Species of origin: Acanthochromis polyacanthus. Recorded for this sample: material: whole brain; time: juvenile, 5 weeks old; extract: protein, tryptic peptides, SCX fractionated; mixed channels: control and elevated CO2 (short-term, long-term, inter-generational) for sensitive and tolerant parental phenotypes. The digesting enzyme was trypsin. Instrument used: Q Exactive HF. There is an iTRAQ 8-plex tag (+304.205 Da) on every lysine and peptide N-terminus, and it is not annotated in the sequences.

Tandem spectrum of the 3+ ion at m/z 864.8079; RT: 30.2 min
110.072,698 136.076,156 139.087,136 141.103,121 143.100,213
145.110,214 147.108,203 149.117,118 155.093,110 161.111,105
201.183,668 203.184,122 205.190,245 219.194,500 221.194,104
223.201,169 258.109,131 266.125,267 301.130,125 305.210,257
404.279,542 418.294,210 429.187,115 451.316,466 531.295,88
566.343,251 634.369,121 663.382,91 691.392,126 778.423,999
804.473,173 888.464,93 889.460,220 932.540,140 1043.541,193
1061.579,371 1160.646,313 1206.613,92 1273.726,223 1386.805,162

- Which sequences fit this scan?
  - VTEGLQEVILYHQPDDK (prob. 99%)

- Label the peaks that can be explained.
  y1+ (451.316) | y2+ (566.343) | y4+ (778.423) | y6+ (1043.541) | y7+ (1206.613) | b1+ (404.279) | b3+ (634.369) | b4+ (691.392) | b5+ (804.473) | b6+ (932.540) | b7+ (1061.579) | b8+ (1160.646) | b9+ (1273.726) | b10+ (1386.805) | y5-H2O+ (888.464) | y5-NH3+ (889.460) | int QE (258.109) | int HQ (266.125) | int YH (301.130) | int YHQ (429.187) | immonium H (110.072) | immonium Y (136.076) | tag ion (305.210)

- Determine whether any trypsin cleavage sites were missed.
  None were missed.